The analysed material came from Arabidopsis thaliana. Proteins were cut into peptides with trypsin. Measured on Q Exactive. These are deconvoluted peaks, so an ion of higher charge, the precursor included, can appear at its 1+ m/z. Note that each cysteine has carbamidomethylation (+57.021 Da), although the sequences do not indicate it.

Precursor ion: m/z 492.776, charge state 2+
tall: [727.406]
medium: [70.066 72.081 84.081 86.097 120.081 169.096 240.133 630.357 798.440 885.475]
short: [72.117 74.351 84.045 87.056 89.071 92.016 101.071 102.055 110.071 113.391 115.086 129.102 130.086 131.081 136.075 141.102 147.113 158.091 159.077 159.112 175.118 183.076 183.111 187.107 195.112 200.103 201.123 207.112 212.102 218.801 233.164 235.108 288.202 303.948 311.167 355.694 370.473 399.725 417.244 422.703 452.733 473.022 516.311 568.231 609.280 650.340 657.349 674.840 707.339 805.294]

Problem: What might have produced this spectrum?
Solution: VSAPNVELR - 0.99

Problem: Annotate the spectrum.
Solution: 70.07 immonium P, 72.08 immonium V, 84.05 immonium E-H2O, 86.10 immonium L/I, 87.06 immonium N, 102.06 immonium E, 131.08 int. SA-CO, 158.09 y1-NH3, 159.08 int. SA, 159.11 a2, 169.10 b2-H2O, 175.12 y1, 187.11 b2, 212.10 int. PN, 240.13 b3-H2O, 288.20 y2, 311.17 int. PNV, 355.69 y6-NH3^2, 399.73 y7^2, 417.24 y3, 516.31 y4, 630.36 y5, 727.41 y6, 798.44 y7, 885.48 y8

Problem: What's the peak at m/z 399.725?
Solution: You are looking at y7^2 at m/z 399.725, which corresponds to the last 7 residues (APNVELR), charge 2+.

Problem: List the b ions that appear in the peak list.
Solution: b2.

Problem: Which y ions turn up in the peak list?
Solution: y1, y2, y3, y4, y5, y6, y7 and y8.

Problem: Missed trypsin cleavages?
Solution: No site was missed.